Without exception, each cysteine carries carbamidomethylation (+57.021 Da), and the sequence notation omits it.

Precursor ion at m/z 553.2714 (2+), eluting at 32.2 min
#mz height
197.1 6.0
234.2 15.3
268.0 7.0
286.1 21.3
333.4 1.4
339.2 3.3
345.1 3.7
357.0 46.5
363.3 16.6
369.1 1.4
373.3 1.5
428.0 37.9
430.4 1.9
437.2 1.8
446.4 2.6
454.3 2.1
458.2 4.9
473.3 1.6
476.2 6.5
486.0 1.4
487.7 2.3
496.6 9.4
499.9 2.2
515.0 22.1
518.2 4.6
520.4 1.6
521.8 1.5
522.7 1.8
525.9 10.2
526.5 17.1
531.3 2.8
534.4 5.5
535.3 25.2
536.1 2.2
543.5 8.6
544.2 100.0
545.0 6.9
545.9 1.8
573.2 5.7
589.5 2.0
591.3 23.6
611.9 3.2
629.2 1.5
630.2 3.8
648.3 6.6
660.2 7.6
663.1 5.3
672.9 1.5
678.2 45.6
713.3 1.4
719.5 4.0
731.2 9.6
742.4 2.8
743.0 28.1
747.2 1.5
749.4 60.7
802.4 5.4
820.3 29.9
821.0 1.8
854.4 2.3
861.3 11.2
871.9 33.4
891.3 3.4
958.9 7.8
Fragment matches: 197.1 (b2-H2O+); 234.2 (y2+); 268.0 (b3-H2O+); 286.1 (b3+); 339.2 (b4-H2O+); 345.1 (y3-H2O+); 357.0 (b4+); 363.3 (y3+); 428.0 (b5+); 446.4 (y9++); 458.2 (y4-H2O+); 476.2 (y4+); 496.6 (y10++); 515.0 (b6+); 544.2 (precursor-H2O++); 573.2 (y5-H2O+); 591.3 (y5+); 630.2 (b7+); 660.2 (y6-H2O+); 678.2 (y6+); 731.2 (y7-H2O+); 743.0 (b8+); 749.4 (y7+); 802.4 (y8-H2O+); 820.3 (y8+); 854.4 (b9-H2O+); 891.3 (y9+)
Proposed peptides:
1. [Acetyl]-ATAAASDLESK, probability 99%
Monoisotopic mass: 1104.5299 Da
Bond coverage: 9 of 10
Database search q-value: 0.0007
Protein match: Protein SGT1 homolog (SGT1, Q0JL44)
Species: Oryza sativa

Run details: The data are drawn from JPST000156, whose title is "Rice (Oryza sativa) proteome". The material is from Oryza sativa. The proteins were cleaved with trypsin. Setup: LTQ Orbitrap, CID. MS2 resolution: low (0.5 m/z tolerance).